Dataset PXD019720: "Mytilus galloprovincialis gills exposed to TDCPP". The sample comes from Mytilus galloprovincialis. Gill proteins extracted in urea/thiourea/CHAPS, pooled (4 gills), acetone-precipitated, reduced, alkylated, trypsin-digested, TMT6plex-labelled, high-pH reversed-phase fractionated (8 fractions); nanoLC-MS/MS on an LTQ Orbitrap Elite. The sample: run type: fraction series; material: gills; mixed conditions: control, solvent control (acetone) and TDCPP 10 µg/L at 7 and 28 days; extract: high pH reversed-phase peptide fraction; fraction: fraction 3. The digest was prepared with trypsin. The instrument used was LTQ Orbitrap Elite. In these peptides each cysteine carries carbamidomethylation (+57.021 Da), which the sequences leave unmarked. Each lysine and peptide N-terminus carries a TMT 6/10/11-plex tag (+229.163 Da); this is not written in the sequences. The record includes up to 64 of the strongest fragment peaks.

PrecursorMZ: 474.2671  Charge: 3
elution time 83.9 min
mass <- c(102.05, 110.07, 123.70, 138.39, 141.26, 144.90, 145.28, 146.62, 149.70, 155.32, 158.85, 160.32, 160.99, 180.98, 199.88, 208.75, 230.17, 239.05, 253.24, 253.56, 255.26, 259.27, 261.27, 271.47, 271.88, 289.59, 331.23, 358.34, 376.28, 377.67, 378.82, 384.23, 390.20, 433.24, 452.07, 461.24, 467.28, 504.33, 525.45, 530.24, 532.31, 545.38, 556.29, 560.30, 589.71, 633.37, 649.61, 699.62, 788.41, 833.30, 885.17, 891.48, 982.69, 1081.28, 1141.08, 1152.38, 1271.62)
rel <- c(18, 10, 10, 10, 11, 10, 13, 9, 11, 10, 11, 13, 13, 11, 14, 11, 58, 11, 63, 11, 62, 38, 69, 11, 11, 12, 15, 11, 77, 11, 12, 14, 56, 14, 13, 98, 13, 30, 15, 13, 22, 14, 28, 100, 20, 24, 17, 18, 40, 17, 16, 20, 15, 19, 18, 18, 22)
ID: CAVLDEQK (98%)
Modified residues: only the fixed ones | Molecular formula: C55[13C]8H107N13[15N]2O19S | Calculated mass: 1419.7797 Da | Precursor error: -0.2 ppm | Matched intensity: 40% | Bonds covered: 6 of 7 | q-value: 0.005 | Species: Mytilus galloprovincialis | Neutral mass: 1419.779 Da
Fragment assignments:
| m/z | ion |
|---|---|
| 376.28 | y1+ |
| 504.33 | y2+ |
| 633.37 | y3+ |
| 390.20 | b1+ |
| 461.24 | b2+ |
| 560.30 | b3+ |
| 788.41 | b5+ |
| 433.24 | a2+ |
| 532.31 | a3+ |
| 102.05 | immonium E |
| 230.17 | whole tag |